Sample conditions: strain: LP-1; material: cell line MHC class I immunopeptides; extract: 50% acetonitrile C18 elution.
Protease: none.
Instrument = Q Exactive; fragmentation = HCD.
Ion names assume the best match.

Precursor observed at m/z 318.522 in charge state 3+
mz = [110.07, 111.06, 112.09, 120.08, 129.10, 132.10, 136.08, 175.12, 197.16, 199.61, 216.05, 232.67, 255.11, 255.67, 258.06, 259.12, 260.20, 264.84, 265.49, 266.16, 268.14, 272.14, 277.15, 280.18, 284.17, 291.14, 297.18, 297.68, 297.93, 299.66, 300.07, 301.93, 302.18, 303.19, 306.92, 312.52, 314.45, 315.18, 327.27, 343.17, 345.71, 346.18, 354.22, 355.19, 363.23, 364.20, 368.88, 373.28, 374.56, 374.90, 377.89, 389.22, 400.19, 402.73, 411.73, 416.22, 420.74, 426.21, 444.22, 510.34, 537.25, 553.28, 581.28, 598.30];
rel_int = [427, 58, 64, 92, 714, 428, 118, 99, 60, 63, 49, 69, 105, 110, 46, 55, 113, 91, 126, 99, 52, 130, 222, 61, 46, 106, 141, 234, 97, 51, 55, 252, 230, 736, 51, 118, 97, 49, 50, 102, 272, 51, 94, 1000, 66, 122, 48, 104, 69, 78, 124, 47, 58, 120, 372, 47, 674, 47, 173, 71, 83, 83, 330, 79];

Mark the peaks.
132.10 -> y1, 373.28 -> y3, 510.34 -> y4, 255.67 -> y4^2, 280.18 -> y7^3, 272.14 -> b2, 343.17 -> b3, 444.22 -> b4, 581.28 -> b5, 291.14 -> b5^2, 355.19 -> b6^2, 411.73 -> b7^2, 255.11 -> b2-NH3, 426.21 -> b4-H2O, 346.18 -> b6-H2O^2, 402.73 -> b7-H2O^2, 315.18 -> a3, 416.22 -> a4, 553.28 -> a5, 312.52 -> precursor-H2O^3, 110.07 -> imm(H), 112.09 -> imm(R-NH3)

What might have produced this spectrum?
DRATHKLL - 99%